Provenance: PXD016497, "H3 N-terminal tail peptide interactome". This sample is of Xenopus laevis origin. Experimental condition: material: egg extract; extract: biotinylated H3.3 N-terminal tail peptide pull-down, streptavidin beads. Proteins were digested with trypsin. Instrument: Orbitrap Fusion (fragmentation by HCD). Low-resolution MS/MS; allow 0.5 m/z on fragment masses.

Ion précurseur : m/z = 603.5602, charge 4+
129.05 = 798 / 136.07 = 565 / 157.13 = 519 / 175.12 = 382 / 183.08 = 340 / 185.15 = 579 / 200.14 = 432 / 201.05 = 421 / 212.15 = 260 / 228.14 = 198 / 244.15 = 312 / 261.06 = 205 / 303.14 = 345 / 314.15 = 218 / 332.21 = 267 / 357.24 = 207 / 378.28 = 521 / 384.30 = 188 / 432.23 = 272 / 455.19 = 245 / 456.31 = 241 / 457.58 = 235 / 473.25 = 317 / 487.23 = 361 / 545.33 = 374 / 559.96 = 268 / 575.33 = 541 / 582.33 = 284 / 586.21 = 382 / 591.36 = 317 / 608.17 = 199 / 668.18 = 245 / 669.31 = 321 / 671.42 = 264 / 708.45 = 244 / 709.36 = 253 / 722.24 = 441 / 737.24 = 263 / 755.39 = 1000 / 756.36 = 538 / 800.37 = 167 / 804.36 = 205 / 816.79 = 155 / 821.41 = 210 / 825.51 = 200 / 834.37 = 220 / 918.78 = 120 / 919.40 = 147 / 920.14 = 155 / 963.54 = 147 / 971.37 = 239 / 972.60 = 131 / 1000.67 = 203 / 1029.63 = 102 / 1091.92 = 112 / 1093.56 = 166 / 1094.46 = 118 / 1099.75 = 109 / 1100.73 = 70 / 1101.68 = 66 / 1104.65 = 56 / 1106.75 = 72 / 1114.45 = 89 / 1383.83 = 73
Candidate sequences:
* SPNLYGISHDDLKTDPLLEQR | secure
Formula: C105H167N29O36; Calculated mass: 2410.2129 Da; Error: -0.5 ppm; Bond coverage: 11 of 20; Protein: U5 small nuclear ribonucleoprotein 200 kDa helicase (snrnp200.S, A0A1L8GS40); Precursor neutral mass: 2410.212 Da
Fragment matches:
136.07	Y immonium
157.13	a2 or y1-18
175.12	y1
185.15	b2
303.14	y2
378.28	y6^2
432.23	y3
545.33	y4
575.33	b5
591.36	b11-18^2
722.24	y12^2
755.39	y6
756.36	y6 M+1
834.37	y14^2
919.40	y16^2
1000.67	y17^2
1099.75	y9
1100.73	y9 M+1
1114.45	y19^2